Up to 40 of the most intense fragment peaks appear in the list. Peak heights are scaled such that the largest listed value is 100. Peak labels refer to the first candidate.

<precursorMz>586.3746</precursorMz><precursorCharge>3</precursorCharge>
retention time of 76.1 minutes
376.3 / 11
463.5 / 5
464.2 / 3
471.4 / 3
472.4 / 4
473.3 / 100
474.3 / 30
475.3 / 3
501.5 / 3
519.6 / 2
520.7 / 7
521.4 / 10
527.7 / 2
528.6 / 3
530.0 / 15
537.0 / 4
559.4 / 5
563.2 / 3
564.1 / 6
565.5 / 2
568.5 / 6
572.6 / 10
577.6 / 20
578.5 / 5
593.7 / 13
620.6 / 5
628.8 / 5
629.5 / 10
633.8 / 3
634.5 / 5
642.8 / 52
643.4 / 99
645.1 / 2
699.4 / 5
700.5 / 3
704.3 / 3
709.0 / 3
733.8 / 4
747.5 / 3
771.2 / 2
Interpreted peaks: 376.3 -> y1 +K(tmt) | 473.3 -> y2 +P | 530.0 -> b7(2+) | 642.8 -> b9(2+) +LL | 577.6 -> b8-H2O(2+) | 474.3 -> y2 iso1
Plausible peptides:
1. LMDK(tmt)VELLLPK(tmt) | 0.50
2. (tmt)-K(tmt)YFILNGSK(tmt) | 0.05
Observed mass: 1756.102 Da

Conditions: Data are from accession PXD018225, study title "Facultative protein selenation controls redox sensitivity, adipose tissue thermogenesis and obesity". This sample is of Mus musculus origin. Proteolysis: trypsin. Which instrument and fragmentation? LTQ Orbitrap Velos and CID. Expect fragment mass errors of up to 0.5 m/z.